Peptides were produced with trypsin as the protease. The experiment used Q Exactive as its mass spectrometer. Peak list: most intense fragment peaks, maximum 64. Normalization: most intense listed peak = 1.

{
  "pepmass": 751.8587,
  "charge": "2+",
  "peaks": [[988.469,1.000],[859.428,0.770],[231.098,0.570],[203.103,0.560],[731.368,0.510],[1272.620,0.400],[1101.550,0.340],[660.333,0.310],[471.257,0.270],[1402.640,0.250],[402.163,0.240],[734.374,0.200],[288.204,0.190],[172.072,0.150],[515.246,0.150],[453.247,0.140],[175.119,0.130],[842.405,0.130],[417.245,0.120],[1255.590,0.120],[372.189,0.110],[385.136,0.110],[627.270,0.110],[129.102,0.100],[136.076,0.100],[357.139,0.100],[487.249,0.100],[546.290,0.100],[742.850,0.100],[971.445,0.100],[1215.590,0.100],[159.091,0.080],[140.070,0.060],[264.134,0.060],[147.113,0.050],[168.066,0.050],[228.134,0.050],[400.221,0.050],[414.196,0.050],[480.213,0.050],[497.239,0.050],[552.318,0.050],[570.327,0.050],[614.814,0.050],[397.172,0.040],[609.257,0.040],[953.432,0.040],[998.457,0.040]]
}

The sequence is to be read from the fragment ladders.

For precursor m/z 751.8587 and charge 2+: neutral mass 1501.703 Da.

y series from the C-terminal end, starting value H2O + H+ (19.018):
y1 175.119: +156.101 = R
y2 288.204: +113.085 = L/I
y3 417.245: +129.041 = E
y4 546.290: +129.045 = E
y5 660.333: +114.043 = N
y6 731.368: +71.035 = A
y7 859.428: +128.060 = Q
y8 988.469: +129.041 = E
y9 1101.550: +113.081 = L/I
y10 1215.590: +114.040 = N
y11 1272.620: +57.030 = G
Interval from the last y ion to the full peptide (MH+): 230.09 = a gap that may be E + T, or M + V (this step gives no order)

Stepping through the b ions from the N-terminus, beginning from a proton (1.007):
b2 231.098: +230.091 = a gap that may be E + T, or M + V (this step gives no order)
b4 402.163: +171.065 = a gap that may be G + N (this step gives no order)
b5 515.246: +113.083 = L/I

Putting the steps together: <gap 230.091>GNLEQANEELR. This is not a full sequence. Mass does not tell L from I, so L stands for either.

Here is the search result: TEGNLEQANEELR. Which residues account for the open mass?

230.091: TE, 230.090 by calculation
Calculated mass 1501.701 Da; observed 1501.703 Da.

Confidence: 99%
Annotation:
int GN 172.072
y1 175.119
a2 203.103
int NL 228.134
b2 231.098
y2 288.204
b4-NH3 385.136
y3-NH3 400.221
b4 402.163
int EGNL 414.196
y3 417.245
a5 487.249
b5-H2O 497.239
b5 515.246
y4 546.290
y5 660.333
y6 731.368
p-H2O^2 742.850
y7-NH3 842.405
y7 859.428
y8-NH3 971.445
y8 988.469
y9 1101.550
y10 1215.590
y11-NH3 1255.590
y11 1272.620